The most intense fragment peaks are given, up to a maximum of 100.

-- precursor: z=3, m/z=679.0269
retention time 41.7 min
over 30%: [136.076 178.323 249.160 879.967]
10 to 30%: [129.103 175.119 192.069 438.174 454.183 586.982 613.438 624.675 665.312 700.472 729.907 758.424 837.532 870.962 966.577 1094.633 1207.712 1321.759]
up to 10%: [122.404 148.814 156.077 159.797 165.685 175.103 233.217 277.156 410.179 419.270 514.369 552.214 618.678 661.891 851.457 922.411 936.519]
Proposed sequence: YIGGEGHNLQEHSVILIR (90%)
PTMs: none
Calculated mass: 2034.0647 Da
Mass error: -2.8 ppm
Cleavages seen: 14 of 17
Explained peaks:
- 136.076: imm. Y
- 175.119: y1
- 249.160: a2
- 277.156: b2
- 419.270: y7^2+
- 438.174: int. EGHN
- 514.369: y4
- 586.982: y16^3+
- 613.438: y5
- 624.675: y17^3+
- 700.472: y6
- 729.907: y12^2+
- 758.424: y13^2+
- 837.532: y7
- 851.457: y15^2+
- 870.962: y16-H2O^2+
- 879.967: y16^2+
- 936.519: y17^2+
- 966.577: y8
- 1094.633: y9
- 1207.712: y10
- 1321.759: y11

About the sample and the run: The sample: organism: Arabidopsis thaliana; material: recombinant DMC1 protein purified from Escherichia coli; treatment: in vitro ubiquitination assay. The protein sample was treated with trypsin for digestion. Acquisition was done on Orbitrap Fusion Lumos.